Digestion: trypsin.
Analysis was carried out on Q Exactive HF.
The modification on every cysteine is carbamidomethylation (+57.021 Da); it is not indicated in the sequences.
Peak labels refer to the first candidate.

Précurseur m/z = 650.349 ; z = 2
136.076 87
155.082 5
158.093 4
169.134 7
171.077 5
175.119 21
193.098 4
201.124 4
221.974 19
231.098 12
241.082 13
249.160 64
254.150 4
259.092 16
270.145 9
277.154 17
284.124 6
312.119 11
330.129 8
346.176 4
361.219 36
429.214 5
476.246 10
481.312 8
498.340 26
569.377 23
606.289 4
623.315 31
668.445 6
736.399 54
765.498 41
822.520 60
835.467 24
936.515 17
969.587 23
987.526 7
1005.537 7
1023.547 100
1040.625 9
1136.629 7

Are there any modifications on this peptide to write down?
None to report.

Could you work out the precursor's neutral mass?
Evaluating 2 × (m/z − 1.00728) gives 1298.683 Da.

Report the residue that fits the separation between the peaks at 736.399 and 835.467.
Subtraction gives 99.068, which matches the residue mass of valine (V) (99.068).

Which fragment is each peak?
175.119	y1+ +R
361.219	y3+ +SV
476.246	y4+ +D
623.315	y5+ +F
736.399	y6+ +L
835.467	y7+ +V
936.515	y8+ +T
1023.547	y9+ +S
1136.629	y10+ +L
277.154	b2+ +YL
158.093	y1-NH3+
606.289	y5-NH3+
1005.537	y9-H2O+
346.176	b3-H2O+
249.160	a2+
201.124	LS internal
136.076	immonium Y

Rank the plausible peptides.
YLSTVLFDSVR - 99%